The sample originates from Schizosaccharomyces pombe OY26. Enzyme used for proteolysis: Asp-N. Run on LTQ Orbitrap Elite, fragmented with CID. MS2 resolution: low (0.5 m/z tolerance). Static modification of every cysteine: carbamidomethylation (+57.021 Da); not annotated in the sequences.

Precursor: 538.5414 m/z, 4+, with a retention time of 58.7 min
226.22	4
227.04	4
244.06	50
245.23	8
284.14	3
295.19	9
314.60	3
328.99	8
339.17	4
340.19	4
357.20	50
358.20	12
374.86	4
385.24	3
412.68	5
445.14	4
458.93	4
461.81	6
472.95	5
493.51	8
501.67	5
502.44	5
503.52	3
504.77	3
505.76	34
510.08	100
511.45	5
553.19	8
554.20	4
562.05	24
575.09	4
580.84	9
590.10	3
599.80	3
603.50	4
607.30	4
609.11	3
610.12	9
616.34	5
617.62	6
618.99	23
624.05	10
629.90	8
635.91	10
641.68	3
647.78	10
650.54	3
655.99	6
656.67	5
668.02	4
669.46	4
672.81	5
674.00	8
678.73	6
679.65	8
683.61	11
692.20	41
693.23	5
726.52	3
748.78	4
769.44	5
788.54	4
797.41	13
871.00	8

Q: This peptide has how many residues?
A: 18 amino acid residues.

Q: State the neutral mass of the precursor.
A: 2150.136 Da, from (m/z − 1.00728) × 4.

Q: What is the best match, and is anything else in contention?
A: DPAKFPLFIHTQKRNPQN, 0.99

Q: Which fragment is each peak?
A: 562.05 = y9^2; 692.20 = y11^2; 797.41 = y13^2; 580.84 = y14^3; 284.14 = b3; 328.99 = b6^2; 769.44 = b7; 244.06 = y2-NH3; 493.51 = y8^2 or y12-H2O^3